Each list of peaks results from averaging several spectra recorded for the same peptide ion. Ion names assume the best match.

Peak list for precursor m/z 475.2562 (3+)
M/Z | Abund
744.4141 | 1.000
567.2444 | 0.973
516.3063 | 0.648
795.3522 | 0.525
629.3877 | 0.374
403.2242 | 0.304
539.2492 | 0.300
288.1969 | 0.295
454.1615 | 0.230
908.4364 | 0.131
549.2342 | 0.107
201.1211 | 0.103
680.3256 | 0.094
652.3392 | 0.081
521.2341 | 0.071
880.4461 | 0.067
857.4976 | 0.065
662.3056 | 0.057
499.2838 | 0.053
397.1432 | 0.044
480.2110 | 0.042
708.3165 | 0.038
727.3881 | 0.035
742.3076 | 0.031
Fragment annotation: {"288.1969": "y2", "397.1432": "b4", "403.2242": "y3", "454.1615": "b5", "499.2838": "y4-NH3", "516.3063": "y4", "539.2492": "a6", "549.2342": "b6-H2O", "567.2444": "b6", "629.3877": "y5", "652.3392": "a7", "680.3256": "b7", "727.3881": "y6-NH3", "744.4141": "y6", "795.3522": "b8", "857.4976": "y7", "880.4461": "a9", "908.4364": "b9"}
Top candidate: SHN(+0.98)GGLIDLLDLR
Probability: 99%
Modifications: deamidation on N3
Theoretical neutral mass: 1422.7467 Da
Residues the ladder does not order: S1-G4, L12-R13

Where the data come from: Organism(s): Zea mays. Precursor fragmentation: CID.